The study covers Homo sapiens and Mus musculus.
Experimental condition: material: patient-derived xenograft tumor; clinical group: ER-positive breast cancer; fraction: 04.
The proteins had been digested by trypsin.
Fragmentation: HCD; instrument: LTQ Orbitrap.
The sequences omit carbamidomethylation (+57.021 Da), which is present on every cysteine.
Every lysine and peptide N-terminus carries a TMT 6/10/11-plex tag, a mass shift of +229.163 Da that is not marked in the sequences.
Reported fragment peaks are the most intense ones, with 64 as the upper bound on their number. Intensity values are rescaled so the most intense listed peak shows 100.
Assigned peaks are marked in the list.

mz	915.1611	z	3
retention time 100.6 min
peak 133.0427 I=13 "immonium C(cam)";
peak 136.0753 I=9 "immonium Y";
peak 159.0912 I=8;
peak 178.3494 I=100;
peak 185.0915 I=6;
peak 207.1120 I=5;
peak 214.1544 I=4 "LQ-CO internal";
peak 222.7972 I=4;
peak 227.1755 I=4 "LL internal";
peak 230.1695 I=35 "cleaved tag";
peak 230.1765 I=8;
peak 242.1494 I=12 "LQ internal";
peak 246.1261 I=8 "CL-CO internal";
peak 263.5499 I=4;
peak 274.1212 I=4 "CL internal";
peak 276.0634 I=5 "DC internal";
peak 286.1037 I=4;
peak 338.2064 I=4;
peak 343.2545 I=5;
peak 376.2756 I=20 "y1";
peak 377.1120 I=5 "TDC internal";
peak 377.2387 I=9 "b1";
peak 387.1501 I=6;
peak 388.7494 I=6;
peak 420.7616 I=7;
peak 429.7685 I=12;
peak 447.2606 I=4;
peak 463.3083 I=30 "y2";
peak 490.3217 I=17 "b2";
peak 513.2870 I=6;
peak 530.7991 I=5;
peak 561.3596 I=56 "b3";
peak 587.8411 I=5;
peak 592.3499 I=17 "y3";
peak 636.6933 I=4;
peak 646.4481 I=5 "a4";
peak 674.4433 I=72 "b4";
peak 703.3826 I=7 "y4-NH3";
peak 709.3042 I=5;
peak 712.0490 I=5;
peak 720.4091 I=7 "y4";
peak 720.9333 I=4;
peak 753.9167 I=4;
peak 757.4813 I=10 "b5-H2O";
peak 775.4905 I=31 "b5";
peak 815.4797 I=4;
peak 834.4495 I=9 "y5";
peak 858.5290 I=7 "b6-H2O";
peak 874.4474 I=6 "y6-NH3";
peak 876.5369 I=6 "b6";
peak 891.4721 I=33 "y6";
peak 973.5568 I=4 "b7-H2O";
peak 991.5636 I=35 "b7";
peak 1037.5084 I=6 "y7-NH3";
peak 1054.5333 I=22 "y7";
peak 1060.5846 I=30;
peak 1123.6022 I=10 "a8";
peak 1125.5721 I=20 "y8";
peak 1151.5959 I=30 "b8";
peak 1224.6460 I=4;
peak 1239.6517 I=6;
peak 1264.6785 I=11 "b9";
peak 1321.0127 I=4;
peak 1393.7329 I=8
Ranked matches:
1. FLAITTDCLQLLAYGNQESK (prob. 50%)
2. FLAITTDCLQILAYGNQESK (prob. 50%)
These differ only by I and L, which have the same mass.